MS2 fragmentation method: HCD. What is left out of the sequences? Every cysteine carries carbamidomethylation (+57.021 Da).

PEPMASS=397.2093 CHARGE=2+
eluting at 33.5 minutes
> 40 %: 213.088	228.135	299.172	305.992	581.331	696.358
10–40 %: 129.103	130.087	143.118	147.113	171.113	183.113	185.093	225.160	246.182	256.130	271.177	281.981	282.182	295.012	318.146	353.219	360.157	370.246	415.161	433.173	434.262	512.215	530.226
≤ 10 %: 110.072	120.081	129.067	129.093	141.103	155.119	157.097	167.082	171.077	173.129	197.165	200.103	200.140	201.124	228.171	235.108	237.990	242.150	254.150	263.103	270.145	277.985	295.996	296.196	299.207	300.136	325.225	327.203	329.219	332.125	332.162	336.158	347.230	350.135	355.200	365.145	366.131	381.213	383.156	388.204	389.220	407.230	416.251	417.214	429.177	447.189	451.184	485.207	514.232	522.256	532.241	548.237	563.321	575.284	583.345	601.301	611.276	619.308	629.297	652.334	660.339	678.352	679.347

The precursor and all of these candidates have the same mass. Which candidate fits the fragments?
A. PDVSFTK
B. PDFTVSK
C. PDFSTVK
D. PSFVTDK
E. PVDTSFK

Answer: C
b and y ions matched: 4 for A, 6 for B, 10 for C, 4 for D and 3 for E.

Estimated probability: 0.99
Peak assignments:
mz,ion
120.081,Imm-F
129.103,y(1)-H2O+
130.087,y(1)-NH3+
147.113,y(1)+
185.093,a(2)+
213.088,b(2)+
228.171,y(2)-H2O+
246.182,y(2)+
318.146,internal FST-H2O
329.219,y(3)-H2O+
332.125,internal DFS-H2O
332.162,a(3)+
336.158,internal FST
347.230,y(3)+
350.135,internal DFS
360.157,b(3)+
388.204,prec-H2O++
416.251,y(4)-H2O+
429.177,b(4)-H2O+
434.262,y(4)+
447.189,b(4)+
451.184,internal DFST
530.226,b(5)-H2O+
548.237,b(5)+
563.321,y(5)-H2O+
581.331,y(5)+
629.297,b(6)-H2O+
678.352,y(6)-H2O+
696.358,y(6)+